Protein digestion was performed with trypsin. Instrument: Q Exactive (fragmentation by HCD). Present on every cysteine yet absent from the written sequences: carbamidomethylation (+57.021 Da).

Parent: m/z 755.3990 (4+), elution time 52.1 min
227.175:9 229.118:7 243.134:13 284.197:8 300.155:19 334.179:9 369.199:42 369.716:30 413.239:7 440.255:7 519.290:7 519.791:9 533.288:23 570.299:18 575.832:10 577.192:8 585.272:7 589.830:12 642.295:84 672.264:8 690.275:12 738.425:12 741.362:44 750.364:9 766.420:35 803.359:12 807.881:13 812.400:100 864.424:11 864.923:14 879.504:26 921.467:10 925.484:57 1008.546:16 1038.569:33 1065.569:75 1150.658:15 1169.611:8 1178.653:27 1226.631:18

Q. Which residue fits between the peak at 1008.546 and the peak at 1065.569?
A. Observed 57.023, residue mass 57.021, matched to glycine (G).

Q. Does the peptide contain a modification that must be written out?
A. Modifications to report: none.

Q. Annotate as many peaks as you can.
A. 227.175 -> IL internal, 229.118 -> LD internal, 243.134 -> EL internal, 284.197 -> GIL internal, 300.155 -> b3, 334.179 -> b6++, 369.199 -> y3, 413.239 -> LEGI internal, 440.255 -> b8++, 519.791 -> y10++, 533.288 -> b10++, 570.299 -> b5, 585.272 -> y5, 589.830 -> b11++, 642.295 -> y6, 738.425 -> a7, 741.362 -> y7, 750.364 -> y15++, 766.420 -> b7, 807.881 -> y16++, 812.400 -> y8, 864.424 -> y17++, 864.923 -> y17++ iso1, 879.504 -> b8, 925.484 -> y9, 1008.546 -> b9, 1038.569 -> y10, 1065.569 -> b10, 1150.658 -> a11, 1169.611 -> y11, 1178.653 -> b11, 1226.631 -> y12

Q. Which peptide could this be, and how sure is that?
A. GELRNPVLEGILLDGSEGMLIAVGTDGHR
Probability: 0.99
Next best: -

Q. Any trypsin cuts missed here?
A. 1 left uncut: after R4.

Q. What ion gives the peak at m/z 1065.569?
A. Ion: b10. m/z: 1065.569. Corresponds to the first 10 residues (GELRNPVLEG), charge 1+.

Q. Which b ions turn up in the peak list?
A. b3, b5, b6, b7, b8, b9, b10 and b11.

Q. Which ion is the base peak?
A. That peak, m/z 812.400, is y8: the last 8 residues (AVGTDGHR), charge 1+.